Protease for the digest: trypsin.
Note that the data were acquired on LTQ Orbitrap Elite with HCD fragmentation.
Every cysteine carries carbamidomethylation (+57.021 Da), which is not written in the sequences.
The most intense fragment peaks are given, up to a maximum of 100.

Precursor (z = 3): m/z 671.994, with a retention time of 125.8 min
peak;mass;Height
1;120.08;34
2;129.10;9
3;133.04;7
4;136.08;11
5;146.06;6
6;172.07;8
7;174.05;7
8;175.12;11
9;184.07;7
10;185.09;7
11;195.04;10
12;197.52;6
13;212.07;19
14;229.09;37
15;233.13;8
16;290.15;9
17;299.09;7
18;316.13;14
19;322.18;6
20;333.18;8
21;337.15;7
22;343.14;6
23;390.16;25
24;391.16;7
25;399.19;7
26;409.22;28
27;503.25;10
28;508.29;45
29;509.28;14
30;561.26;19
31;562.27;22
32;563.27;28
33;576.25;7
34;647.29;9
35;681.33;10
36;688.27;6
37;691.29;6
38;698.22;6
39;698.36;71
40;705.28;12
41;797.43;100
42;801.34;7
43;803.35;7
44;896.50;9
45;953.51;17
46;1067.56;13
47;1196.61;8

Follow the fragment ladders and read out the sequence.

Precursor m/z 671.994, charge 3+, neutral mass 2012.960 Da.

Beginning at water plus a proton (19.018), read the y ions from the C-terminus:
y1 175.12: +156.10 = R
y2 322.18: +147.06 = F
y3 409.22: +87.04 = S
y4 508.29: +99.07 = V
y5 698.36: +190.07 = W(+3.99)
y6 797.43: +99.07 = V
y7 896.50: +99.07 = V
y8 953.51: +57.01 = G
y9 1067.56: +114.05 = N
y10 1196.61: +129.05 = E
From: last y ion; to: whole peptide (MH+); difference: 817.36 = an unresolved gap

From the N-terminus, the b series, with one proton (1.007) as its origin:
b2 229.09: +228.08 = perhaps M + P, or N + N (order unknown)
b3 316.13: +87.04 = S
b? 705.28: +389.15 = an unresolved gap

Across the two ladders, b 705.28 to the complement of y 1196.61: 113.08 = L/I

From these steps alone: (228.08 Da)S(389.15 Da)LENGVVW[Trp->Kynurenin]VSFR. L is written for L/I.

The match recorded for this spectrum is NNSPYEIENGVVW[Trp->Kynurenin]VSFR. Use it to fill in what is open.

The gap of 228.08 is NN, calculated 228.086.
The gap of 389.15 is PYE, calculated 389.159.
Peptide mass: 2012.959 Da (calculated).

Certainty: 90%
Assigned peaks: {"F immonium": 120.08, "Y immonium": 136.08, "NG internal": 172.07, "y1": 175.12, "SP internal": 185.09, "b2-NH3": 212.07, "b2": 229.09, "VW[Trp->Kynurenin] internal": 290.15, "b3-NH3": 299.09, "b3": 316.13, "y2": 322.18, "PYE internal": 390.16, "y3": 409.22, "y4": 508.29, "y5-NH3": 681.33, "y5": 698.36, "b6": 705.28, "y6": 797.43, "b7-NH3": 801.34, "y7": 896.50, "y8": 953.51, "y9": 1067.56, "y10": 1196.61}